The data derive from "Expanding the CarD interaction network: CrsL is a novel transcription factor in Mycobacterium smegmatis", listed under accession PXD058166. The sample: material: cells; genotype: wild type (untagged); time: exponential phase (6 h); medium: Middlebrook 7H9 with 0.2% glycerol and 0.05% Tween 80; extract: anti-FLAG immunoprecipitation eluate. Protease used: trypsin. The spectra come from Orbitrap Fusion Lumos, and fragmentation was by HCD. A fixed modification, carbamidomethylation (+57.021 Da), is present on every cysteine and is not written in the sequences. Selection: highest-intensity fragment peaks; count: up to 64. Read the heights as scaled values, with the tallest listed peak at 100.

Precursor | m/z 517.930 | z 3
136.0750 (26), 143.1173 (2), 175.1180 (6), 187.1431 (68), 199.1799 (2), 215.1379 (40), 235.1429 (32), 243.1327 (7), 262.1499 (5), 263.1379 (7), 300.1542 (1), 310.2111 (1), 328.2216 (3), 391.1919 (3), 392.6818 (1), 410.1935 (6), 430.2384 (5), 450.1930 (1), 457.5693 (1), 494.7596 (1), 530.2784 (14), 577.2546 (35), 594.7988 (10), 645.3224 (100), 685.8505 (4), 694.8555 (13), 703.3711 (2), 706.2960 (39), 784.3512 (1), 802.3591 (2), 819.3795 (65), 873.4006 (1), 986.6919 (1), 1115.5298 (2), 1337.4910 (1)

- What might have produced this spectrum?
  YVTEAERASGALER
Match confidence: 99%
Other candidates: none

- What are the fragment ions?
  Imm-Y (136.0750), y1 (175.1180), a2 (235.1429), int LE (243.1327), b2 (263.1379), y8 2+ (430.2384), y9 2+ (494.7596), y10 2+ (530.2784), y11 2+ (594.7988), y12 2+ (645.3224), y13-H2O 2+ (685.8505), y13 2+ (694.8555), y7 (703.3711)
Probably mixed in: TLLEGEESR, charge 2, m/z 517.26; its peaks: b2 (215.1379), y2 (262.1499), b3 (328.2216), y3 (391.1919), y5 (577.2546), y6 (706.2960), y7 (819.3795)